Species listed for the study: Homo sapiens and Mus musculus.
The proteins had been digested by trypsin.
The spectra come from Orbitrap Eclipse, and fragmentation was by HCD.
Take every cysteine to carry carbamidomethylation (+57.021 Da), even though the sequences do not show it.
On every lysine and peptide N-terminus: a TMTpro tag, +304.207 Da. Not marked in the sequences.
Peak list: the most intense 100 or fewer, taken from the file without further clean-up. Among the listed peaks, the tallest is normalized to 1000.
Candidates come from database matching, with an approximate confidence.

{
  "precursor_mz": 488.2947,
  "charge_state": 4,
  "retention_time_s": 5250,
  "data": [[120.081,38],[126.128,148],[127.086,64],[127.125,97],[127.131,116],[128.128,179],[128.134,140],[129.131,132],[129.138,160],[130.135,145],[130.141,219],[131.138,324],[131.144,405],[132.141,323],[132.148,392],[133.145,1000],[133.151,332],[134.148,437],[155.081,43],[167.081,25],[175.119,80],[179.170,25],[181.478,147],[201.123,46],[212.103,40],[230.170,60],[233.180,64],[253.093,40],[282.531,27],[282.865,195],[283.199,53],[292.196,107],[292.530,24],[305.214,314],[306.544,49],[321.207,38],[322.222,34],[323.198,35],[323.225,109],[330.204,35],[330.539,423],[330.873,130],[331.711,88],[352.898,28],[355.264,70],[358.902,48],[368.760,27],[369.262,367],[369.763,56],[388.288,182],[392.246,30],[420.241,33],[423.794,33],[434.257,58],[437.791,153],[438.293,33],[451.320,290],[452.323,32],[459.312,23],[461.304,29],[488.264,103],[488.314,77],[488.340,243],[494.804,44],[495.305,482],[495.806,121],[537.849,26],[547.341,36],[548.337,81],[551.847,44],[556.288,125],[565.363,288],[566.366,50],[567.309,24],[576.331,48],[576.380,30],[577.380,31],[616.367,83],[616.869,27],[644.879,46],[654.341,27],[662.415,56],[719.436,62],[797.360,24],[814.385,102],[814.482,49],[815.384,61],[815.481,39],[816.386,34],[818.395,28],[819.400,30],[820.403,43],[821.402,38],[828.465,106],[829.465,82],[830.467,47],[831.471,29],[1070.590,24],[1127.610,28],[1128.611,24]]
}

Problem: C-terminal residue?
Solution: K (lysine).

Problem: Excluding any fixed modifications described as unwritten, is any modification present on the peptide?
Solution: No modification to report.

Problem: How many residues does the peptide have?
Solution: Residues: 9.

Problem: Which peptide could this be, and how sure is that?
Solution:
1) KHDLEGPNK | 99%

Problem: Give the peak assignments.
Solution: reporter ion at 133.145 | b3^2 at 495.305 | reporter ion at 134.148 | b3^3 at 330.539 | reporter ion at 131.144 | reporter ion at 132.148 | b1^2 at 369.262 | reporter ion at 133.151 | reporter ion at 131.138 | reporter ion at 132.141 | cleaved tag at 305.214 | y1 at 451.320 | y2 at 565.363 | reporter ion at 130.141 | reporter ion at 128.128 | reporter ion at 129.138 | b2^2 at 437.791 | reporter ion at 126.128 | reporter ion at 130.135 | reporter ion at 128.134 | reporter ion at 129.131 | b3^3+i at 330.873 | b3^2+i at 495.806 | reporter ion at 127.131 | b2^3 at 292.196 | reporter ion at 127.125 | y3^2 at 331.711 | b5^2 at 616.367 | y2-17 at 548.337 | internal GP-28 at 127.086 | y4 at 719.436 | b1^2+i at 369.763 | y3 at 662.415 | y2+i at 566.366 | b6^2 at 644.879 | b4^2 at 551.847 | internal GP at 155.081 | internal PN at 212.103 | internal HD at 253.093 | y3-17^2 at 323.198 | b2^2+i at 438.293 | y1+i at 452.323 | b5^2+i at 616.869 | b2^3+i at 292.530